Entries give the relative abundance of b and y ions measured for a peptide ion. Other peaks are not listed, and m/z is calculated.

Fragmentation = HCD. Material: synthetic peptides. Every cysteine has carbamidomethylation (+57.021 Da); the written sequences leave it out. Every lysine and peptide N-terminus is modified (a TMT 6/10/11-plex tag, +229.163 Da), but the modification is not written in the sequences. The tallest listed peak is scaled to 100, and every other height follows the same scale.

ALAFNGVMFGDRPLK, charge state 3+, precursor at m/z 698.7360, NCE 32
- (293.710,10.0) [y3++]
- (301.207,30.0) [b1]
- (371.760,100.0) [y4++]
- (376.276,90.0) [y1]
- (414.291,26.0) [b2]
- (485.328,21.0) [b3]
- (489.360,12.0) [y2]
- (531.319,7.0) [y7++]
- (586.413,54.0) [y3]
- (596.839,9.0) [y8++]
- (632.397,21.0) [b4]
- (674.884,9.0) [y10++]
- (731.906,15.0) [y11++]
- (746.440,9.0) [b5]
- (754.898,20.0) [b12++]
- (803.461,30.0) [b6]
- (805.440,24.0) [y12++]
- (840.958,45.0) [y13++]
- (859.966,9.0) [b14++]
- (897.500,52.0) [y14++]
- (902.530,28.0) [b7]
- (914.562,9.0) [y6]
- (1033.570,21.0) [b8]
- (1061.630,9.0) [y7]
- (1192.671,13.0) [y8]
- (1352.687,24.0) [b11]

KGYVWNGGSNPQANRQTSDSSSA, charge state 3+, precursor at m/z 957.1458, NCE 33
- (177.087,18.0) [y2]
- (264.119,5.0) [y3]
- (322.728,4.0) [b2++]
- (404.260,24.0) [b3++]
- (453.794,49.0) [b4++]
- (546.834,44.0) [b5++]
- (587.428,7.0) [b1]
- (603.855,60.0) [b6++]
- (632.366,20.0) [b7++]
- (660.877,30.0) [b8++]
- (674.808,17.0) [y13++]
- (704.393,45.0) [b9++]
- (761.414,100.0) [b10++]
- (807.513,13.0) [b3]
- (873.970,17.0) [b12++]
- (906.581,21.0) [b4]
- (909.489,14.0) [b13++]
- (938.417,14.0) [y9]
- (1044.561,9.0) [b15++]
- (1052.460,14.0) [y10]
- (1092.661,7.0) [b5]
- (1108.590,8.0) [b16++]
- (1123.497,17.0) [y11]
- (1159.114,9.0) [b17++]
- (1206.703,11.0) [b6]
- (1251.556,8.0) [y12]
- (1260.143,13.0) [b19++]
- (1320.746,7.0) [b8]
- (1347.175,10.0) [b21++]
- (1348.609,48.0) [y13]
- (1521.821,8.0) [b10]

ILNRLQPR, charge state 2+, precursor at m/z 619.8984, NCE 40
- (175.119,100.0) [y1]
- (272.172,29.0) [y2]
- (343.254,57.0) [b1]
- (363.745,16.0) [b4++]
- (400.230,9.0) [y3]
- (448.775,7.0) [y7++]
- (456.338,19.0) [b2]
- (484.316,24.0) [b6++]
- (513.314,15.0) [y4]
- (570.381,11.0) [b3]
- (726.482,10.0) [b4]
- (839.566,6.0) [b5]
- (896.542,10.0) [y7]
- (967.625,15.0) [b6]

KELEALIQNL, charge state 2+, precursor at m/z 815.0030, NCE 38
- (132.102,3.0) [y1]
- (246.145,4.0) [y2]
- (374.203,3.0) [y3]
- (515.321,87.0) [b5++]
- (571.863,100.0) [b6++]
- (587.428,4.0) [b1]
- (628.405,28.0) [b7++]
- (692.434,20.0) [b8++]
- (716.471,5.0) [b2]
- (749.456,4.0) [b9++]
- (829.555,3.0) [b3]
- (958.597,14.0) [b4]
- (1029.635,19.0) [b5]
- (1142.719,20.0) [b6]
- (1255.803,8.0) [b7]
- (1383.861,1.0) [b8]

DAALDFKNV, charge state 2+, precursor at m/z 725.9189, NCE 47
- (345.197,100.0) [b1]
- (416.234,75.0) [b2]
- (487.271,77.0) [b3]
- (589.387,14.0) [y3]
- (600.355,24.0) [b4]
- (715.382,91.0) [b5]
- (736.456,16.0) [y4]
- (851.482,5.0) [y5]
- (862.451,9.0) [b6]

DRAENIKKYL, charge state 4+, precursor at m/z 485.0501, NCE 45
- (132.102,13.1) [y1]
- (251.153,73.8) [b2++]
- (286.671,9.5) [b3++]
- (295.165,19.0) [y2]
- (345.197,100.0) [b1]
- (351.193,64.3) [b4++]
- (408.214,51.2) [b5++]
- (429.259,15.5) [b7+++]
- (464.756,13.1) [b6++]
- (501.298,14.3) [b2]
- (505.344,75.0) [y4++]
- (531.668,33.3) [y9+++]
- (561.886,29.8) [y5++]
- (618.908,25.0) [y6++]
- (643.385,31.0) [b7++]
- (652.423,71.4) [y3]
- (683.429,15.5) [y7++]
- (701.378,20.2) [b4]
- (718.948,25.0) [y8++]
- (815.421,32.2) [b5]
- (928.505,26.2) [b6]

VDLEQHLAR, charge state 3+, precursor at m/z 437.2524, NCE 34
- (175.119,30.0) [y1]
- (246.156,33.0) [y2]
- (248.653,25.0) [y4++]
- (312.682,2.0) [y5++]
- (329.239,10.0) [b1]
- (359.240,62.0) [y3]
- (377.204,1.0) [y6++]
- (433.746,4.0) [y7++]
- (444.266,100.0) [b2]
- (476.258,7.0) [b6++]
- (491.259,2.0) [y8++]
- (496.299,53.0) [y4]
- (532.801,1.0) [b7++]
- (557.350,51.0) [b3]
- (624.358,20.0) [y5]
- (686.392,49.0) [b4]
- (753.400,4.0) [y6]
- (814.451,22.0) [b5]
- (981.511,3.0) [y8]

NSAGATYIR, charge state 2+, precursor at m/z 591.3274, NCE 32
- (175.119,83.0) [y1]
- (288.203,5.0) [y2]
- (344.213,29.0) [b1]
- (431.245,18.0) [b2]
- (451.266,5.0) [y3]
- (502.282,15.0) [b3]
- (552.314,5.0) [y4]
- (559.304,16.0) [b4]
- (623.351,3.0) [y5]
- (630.341,41.0) [b5]
- (680.373,22.0) [y6]
- (731.389,92.0) [b6]
- (751.410,28.0) [y7]
- (838.442,47.0) [y8]
- (894.452,100.0) [b7]
- (1007.536,55.0) [b8]

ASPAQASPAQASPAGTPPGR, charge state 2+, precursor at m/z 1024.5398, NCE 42
- (175.119,20.0) [y1]
- (232.140,3.0) [y2]
- (301.207,98.0) [b1]
- (329.193,11.0) [y3]
- (388.239,100.0) [b2]
- (426.246,91.0) [y4]
- (485.292,3.0) [b3]
- (527.294,8.0) [y5]
- (556.329,29.0) [b4]
- (584.315,9.0) [y6]
- (655.352,3.0) [y7]
- (684.388,50.0) [b5]
- (752.405,26.0) [y8]
- (755.425,29.0) [b6]
- (839.437,13.0) [y9]
- (842.457,29.0) [b7]
- (910.474,9.0) [y10]
- (1038.533,4.0) [y11]
- (1109.570,4.0) [y12]
- (1138.605,6.0) [b10]
- (1206.623,23.0) [y13]
- (1209.642,4.0) [b11]
- (1293.655,12.0) [y14]
- (1296.675,3.0) [b12]
- (1364.692,10.0) [y15]
- (1492.750,3.0) [y16]
- (1563.787,2.0) [y17]
- (1660.840,6.0) [y18]
- (1747.872,2.0) [y19]

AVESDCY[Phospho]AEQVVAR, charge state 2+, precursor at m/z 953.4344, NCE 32
- (175.119,99.0) [y1]
- (246.156,34.0) [y2]
- (301.207,100.0) [b1]
- (345.224,37.0) [y3]
- (400.276,83.0) [b2]
- (444.293,21.0) [y4]
- (529.318,87.0) [b3]
- (572.352,30.0) [y5]
- (616.350,18.0) [b4]
- (731.377,82.0) [b5]
- (891.408,23.0) [b6]
- (1134.438,19.0) [b7]
- (1175.491,57.0) [y9]
- (1205.475,19.0) [b8]
- (1290.518,15.0) [y10]
- (1334.517,25.0) [b9]
- (1377.550,41.0) [y11]
- (1462.576,19.0) [b10]
- (1506.593,18.0) [y12]
- (1561.644,9.0) [b11]
- (1605.661,26.0) [y13]
- (1660.713,13.0) [b12]
- (1731.750,14.0) [b13]

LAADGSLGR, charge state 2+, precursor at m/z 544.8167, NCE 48
- (175.119,93.0) [y1]
- (232.140,20.0) [y2]
- (343.254,52.0) [b1]
- (345.224,9.0) [y3]
- (414.291,35.0) [b2]
- (432.257,4.0) [y4]
- (485.328,19.0) [b3]
- (489.278,100.0) [y5]
- (600.355,31.0) [b4]
- (604.305,5.0) [y6]
- (657.377,23.0) [b5]
- (675.342,4.0) [y7]
- (744.409,16.0) [b6]
- (746.379,10.0) [y8]

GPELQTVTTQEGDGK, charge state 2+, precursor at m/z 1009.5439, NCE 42
- (287.192,48.0) [b1]
- (376.276,16.0) [y1]
- (384.244,6.0) [b2]
- (433.297,100.0) [y2]
- (513.287,75.0) [b3]
- (548.324,6.0) [y3]
- (605.346,17.0) [y4]
- (626.371,27.0) [b4]
- (734.388,7.0) [y5]
- (754.430,27.0) [b5]
- (855.477,15.0) [b6]
- (862.447,3.0) [y6]
- (954.546,6.0) [b7]
- (963.494,5.0) [y7]
- (1055.593,3.0) [b8]
- (1064.542,5.0) [y8]
- (1156.641,1.0) [b9]
- (1163.611,2.0) [y9]
- (1264.658,2.0) [y10]